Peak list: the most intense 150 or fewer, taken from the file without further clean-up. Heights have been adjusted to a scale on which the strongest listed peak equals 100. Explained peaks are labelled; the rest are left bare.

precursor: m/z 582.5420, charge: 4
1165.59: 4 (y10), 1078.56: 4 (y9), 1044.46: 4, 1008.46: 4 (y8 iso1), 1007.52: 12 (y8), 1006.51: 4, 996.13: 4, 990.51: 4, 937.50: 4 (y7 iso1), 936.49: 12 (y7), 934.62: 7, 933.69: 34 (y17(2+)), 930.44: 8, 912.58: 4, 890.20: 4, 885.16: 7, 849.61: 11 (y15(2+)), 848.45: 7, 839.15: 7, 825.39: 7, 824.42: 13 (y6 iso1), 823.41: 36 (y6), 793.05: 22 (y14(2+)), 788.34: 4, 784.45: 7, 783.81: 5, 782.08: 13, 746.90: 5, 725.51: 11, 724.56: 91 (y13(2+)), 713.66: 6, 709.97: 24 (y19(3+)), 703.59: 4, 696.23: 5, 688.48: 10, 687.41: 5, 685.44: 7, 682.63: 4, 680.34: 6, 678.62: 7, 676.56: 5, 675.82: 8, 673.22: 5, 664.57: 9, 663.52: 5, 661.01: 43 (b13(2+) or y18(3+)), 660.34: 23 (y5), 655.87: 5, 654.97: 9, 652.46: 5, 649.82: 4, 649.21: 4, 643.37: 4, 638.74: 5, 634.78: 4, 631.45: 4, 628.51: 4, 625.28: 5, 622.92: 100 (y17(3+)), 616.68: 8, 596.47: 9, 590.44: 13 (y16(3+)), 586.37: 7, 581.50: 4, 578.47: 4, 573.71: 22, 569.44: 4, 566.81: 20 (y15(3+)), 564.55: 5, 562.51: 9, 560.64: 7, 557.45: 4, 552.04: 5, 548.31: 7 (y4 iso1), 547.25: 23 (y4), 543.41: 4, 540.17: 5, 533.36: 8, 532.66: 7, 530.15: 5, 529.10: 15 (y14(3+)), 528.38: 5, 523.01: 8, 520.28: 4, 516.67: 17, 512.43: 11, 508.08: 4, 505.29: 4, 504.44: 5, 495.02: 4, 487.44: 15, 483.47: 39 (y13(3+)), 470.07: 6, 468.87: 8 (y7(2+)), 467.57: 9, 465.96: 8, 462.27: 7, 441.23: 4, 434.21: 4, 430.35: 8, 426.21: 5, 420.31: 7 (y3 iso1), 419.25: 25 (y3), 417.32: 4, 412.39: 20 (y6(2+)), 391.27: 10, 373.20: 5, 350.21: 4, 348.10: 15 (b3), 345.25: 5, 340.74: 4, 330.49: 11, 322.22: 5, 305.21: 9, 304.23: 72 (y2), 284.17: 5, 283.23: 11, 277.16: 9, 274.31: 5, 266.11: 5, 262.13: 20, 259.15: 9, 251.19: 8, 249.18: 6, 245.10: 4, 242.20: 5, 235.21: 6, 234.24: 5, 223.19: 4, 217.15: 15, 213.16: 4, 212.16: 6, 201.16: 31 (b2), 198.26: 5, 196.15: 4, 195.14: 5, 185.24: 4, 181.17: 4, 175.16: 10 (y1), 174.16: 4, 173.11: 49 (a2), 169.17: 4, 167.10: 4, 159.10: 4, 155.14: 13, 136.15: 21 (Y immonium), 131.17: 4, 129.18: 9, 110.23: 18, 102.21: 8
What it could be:
#1 AEM[Oxidation]NPALHPGQSAAIYLKDER (confidence 99%)
Modifications: oxidation on M3
Elemental formula: C100H159N29O33S
Monoisotopic mass: 2326.1376 Da
Mass error: +0.6 ppm
Share of listed intensity explained: 51%
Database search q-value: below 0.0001
Neutral mass: 2326.139 Da

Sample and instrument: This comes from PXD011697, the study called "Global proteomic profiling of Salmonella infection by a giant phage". This sample is of Salmonella phage SPN3US origin. Sample conditions: material: cells; medium: M9CA medium with glucose. Digested with trypsin. Instrument: Orbitrap Fusion Lumos. Low-resolution MS/MS; allow 0.5 m/z on fragment masses.